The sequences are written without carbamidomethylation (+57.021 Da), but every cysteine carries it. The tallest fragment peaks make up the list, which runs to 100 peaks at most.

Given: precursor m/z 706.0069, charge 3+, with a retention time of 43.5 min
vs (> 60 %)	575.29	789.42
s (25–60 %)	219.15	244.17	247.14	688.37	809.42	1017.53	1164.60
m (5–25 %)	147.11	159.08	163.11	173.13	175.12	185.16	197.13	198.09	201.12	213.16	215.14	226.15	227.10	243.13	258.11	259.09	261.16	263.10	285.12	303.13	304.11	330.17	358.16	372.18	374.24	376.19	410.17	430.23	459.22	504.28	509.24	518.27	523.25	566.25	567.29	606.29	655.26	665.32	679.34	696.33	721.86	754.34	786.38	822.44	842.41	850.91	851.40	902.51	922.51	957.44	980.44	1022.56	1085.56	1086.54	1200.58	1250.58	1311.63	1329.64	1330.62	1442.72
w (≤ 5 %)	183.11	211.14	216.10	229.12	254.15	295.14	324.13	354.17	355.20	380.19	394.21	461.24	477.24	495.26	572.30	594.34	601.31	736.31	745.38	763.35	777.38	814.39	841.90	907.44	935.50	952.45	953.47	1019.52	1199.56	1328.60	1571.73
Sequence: GSASLEELEDYILEHGEPK
Probability correct: 99%
Runners-up: nothing close
Chemical formula: C92H142N22O35; Calculated monoisotopic mass: 2115.0008 Da; Error: -0.9 ppm; Cleavages seen: 15 of 18; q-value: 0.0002; Residues whose order the peaks leave open: G1-A3, G16-E17
Ion assignments: y1 147.11 | b3-H2O 198.09 | b3 216.10 | y2-H2O 226.15 | y2 244.17 | b4-H2O 285.12 | b4 303.13 | int(EHG) 324.13 | int(SLE) 330.17 | int(LEE-H2O) 354.17 | y3-H2O 355.20 | int(LED) 358.16 | int(LEE) 372.18 | int(LEH) 380.19 | y4 430.23 | y5 567.29 | y11++ 665.32 | y6 696.33 | y12++ 721.86 | y13-H2O++ 777.38 | y13++ 786.38 | y7 809.42 | y14-H2O++ 841.90 | y14-H2O++ isotope 842.41 | y14++ 850.91 | y15++ 907.44 | y8 922.51 | y9 1085.56 | y10 1200.58 | y11-H2O 1311.63 | y11 1329.64 | y12 1442.72

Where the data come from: This sample is of Pocillopora acuta origin. Pools of 10 larvae extracted with TFA and neutralised with Tris, reduced (TCEP), alkylated (chloroacetamide), trypsin-digested and C18-desalted. NanoLC on CSH C18 with a 45 min gradient, Q Exactive HF, positive ESI, Top20 DDA. The sample: material: whole larvae (pool of 10); time: stage 4 settler. The proteins were cleaved with trypsin. Spectra were acquired by HCD fragmentation; the instrument was Q Exactive HF.